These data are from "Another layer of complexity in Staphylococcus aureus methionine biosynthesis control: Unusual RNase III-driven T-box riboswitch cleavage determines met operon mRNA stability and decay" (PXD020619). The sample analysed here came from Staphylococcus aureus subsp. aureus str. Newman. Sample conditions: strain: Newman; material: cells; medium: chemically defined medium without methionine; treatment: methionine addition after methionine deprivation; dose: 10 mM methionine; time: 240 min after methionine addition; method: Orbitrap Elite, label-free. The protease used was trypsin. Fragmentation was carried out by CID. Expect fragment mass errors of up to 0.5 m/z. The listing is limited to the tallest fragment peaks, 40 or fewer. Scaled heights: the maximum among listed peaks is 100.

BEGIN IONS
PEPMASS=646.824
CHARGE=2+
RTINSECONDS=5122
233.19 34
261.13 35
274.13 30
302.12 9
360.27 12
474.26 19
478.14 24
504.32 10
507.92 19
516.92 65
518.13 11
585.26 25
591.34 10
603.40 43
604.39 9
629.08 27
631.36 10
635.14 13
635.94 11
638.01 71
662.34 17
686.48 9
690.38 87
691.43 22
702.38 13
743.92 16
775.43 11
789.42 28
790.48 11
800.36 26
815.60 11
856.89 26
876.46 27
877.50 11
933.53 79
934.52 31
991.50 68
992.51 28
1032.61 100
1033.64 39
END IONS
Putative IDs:
  [Carbamidomethyl]-MLSEIAISDEK (possible, 40%)
  M[Carbamidomethyl]LSEIAISDEK (unlikely, 35%)
  none of these (unlikely, 25%)
These differ only in where the modification sits.
Measured neutral mass: 1291.633 Da
Matched peaks for the leading candidate: 274.13 [a_2]; 302.12 [b_2]; 478.14 [y_4]; 591.34 [y_5]; 631.36 [b_5]; 638.01 [precursor-H2O 2+]; 662.34 [y_6]; 702.38 [b_6]; 775.43 [y_7]; 815.60 [b_7]; 991.50 [y_9]; 992.51 [y_9 13C]